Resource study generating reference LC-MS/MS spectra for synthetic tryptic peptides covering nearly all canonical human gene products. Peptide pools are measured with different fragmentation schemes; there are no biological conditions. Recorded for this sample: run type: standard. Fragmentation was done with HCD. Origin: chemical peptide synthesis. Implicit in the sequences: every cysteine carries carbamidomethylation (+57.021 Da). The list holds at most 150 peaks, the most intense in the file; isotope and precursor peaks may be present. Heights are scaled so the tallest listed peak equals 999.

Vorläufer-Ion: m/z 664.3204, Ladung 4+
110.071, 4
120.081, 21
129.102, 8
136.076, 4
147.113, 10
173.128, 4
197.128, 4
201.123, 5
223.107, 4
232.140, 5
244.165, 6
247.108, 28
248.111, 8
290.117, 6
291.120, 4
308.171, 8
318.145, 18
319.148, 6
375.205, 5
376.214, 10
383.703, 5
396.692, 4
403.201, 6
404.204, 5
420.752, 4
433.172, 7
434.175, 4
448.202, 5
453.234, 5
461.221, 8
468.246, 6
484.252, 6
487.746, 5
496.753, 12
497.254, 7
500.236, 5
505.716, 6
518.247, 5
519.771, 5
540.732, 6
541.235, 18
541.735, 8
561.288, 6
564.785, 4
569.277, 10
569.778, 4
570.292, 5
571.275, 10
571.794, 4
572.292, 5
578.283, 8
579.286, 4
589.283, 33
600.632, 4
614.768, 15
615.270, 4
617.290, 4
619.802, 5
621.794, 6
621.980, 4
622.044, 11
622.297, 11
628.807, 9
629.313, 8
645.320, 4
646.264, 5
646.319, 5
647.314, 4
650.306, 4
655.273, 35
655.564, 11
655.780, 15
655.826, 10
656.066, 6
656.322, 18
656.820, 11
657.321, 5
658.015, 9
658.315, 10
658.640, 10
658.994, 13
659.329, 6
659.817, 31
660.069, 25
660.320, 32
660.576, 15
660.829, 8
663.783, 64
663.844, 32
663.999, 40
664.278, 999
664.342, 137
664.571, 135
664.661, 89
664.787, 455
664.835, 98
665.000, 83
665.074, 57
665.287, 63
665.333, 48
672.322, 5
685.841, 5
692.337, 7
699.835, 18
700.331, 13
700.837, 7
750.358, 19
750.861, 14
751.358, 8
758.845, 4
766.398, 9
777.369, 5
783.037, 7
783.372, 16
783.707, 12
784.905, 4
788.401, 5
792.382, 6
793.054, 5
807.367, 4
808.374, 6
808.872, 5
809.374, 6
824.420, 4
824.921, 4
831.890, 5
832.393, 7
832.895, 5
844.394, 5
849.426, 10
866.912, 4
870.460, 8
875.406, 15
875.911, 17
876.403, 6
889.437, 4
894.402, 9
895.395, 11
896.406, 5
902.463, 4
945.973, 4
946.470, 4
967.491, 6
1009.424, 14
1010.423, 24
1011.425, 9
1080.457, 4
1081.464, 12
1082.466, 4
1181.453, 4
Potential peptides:
1. GIHPYHSLSYTSGDTATDSPVHVGR | 0.99
Mods: none
Chemical formula: C115H172N34O39
Calculated mass: 2653.2521 Da
Explained intensity: 15%
Residues whose order the peaks leave open: G1-I2, P4-S7, G13-D14, T17-D18, S19-V23, G24-R25
Peaks accounted for:
mz,ion
660.320,p-NH3(4+) M+1
659.817,p-H2O(4+)
660.069,p-NH3(4+)
750.358,y15(2+)
699.835,y14(2+)
656.322,y13(2+)
875.911,y17(2+) M+1
783.372,y22(3+) M+1
660.576,p-NH3(4+) M+2
875.406,y17(2+)
750.861,y15(2+) M+1
700.331,y14(2+) M+1
783.707,y22(3+) M+2
496.753,b9(2+)
656.820,y13(2+) M+1
622.297,y23(4+) M+2
622.044,y23(4+) M+1
849.426,y8-NH3
569.277,b10-H2O(2+)
376.214,y7(2+)
628.807,b11(2+)
629.313,b11(2+) M+1
308.171,b3
660.829,p-NH3(4+) M+3
751.358,y15(2+) M+2
578.283,b10(2+)
783.037,y22(3+)
497.254,b9(2+) M+1
832.393,y16(2+) M+1
700.837,y14(2+) M+2
967.491,y9
808.374,b23(3+)
484.252,y9(2+)
561.288,y11-H2O(2+)
792.382,b7
621.794,y23(4+)
570.292,y11(2+)
453.234,b8(2+)
657.321,y13(2+) M+2
619.802,b11-H2O(2+)
519.771,y10(2+)
832.895,y16(2+) M+2
831.890,y16(2+)
672.322,b12(2+)
844.394,b16(2+)
487.746,b9-H2O(2+)
232.140,y2
396.692,b7(2+)
569.778,b10-H2O(2+) M+1
110.071,imm(H)
136.076,imm(Y)
647.314,y13-H2O(2+)